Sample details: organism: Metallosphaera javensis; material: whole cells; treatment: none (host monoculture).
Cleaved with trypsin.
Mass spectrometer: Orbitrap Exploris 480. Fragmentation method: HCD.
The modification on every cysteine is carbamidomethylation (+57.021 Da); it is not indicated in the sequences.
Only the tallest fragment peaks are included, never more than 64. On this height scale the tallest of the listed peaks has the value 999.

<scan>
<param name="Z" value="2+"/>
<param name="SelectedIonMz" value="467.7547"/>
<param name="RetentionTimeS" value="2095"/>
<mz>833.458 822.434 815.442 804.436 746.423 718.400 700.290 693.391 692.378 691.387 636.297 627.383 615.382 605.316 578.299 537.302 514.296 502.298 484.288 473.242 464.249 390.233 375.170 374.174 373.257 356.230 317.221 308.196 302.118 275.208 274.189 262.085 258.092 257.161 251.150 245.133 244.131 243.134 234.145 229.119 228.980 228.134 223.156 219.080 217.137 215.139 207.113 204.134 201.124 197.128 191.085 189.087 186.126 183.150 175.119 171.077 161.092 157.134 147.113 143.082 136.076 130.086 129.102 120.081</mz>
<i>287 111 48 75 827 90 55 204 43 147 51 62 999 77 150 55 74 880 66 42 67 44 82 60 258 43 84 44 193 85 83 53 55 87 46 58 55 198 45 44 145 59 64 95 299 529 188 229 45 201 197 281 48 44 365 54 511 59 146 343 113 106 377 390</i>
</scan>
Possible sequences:
#1 TSMIEVVR (prob. 0.99)
PTMs: none
Elemental formula: C39H71N11O13S
Precursor mass error: -0.5 ppm
Neutral mass: 933.495 Da
Peaks accounted for: y1 175.119, y2 274.189, y3 373.257, y4 502.298, y5 615.382, y5^2 308.196, y6 746.423, y7 833.458, b2 189.087, y2-17 257.161, y3-17 356.230, y4-18 484.288, y7-18 815.442, b2-18 171.077, b3-18 302.118, a2 161.092, internal SM-28 191.085, internal EV-28 201.124, internal IE-28 215.139, internal MI-28 217.137, internal SM 219.080, internal EV 229.119, internal IE 243.134, internal MI 245.133, internal MIE 374.174, internal MIEV 473.242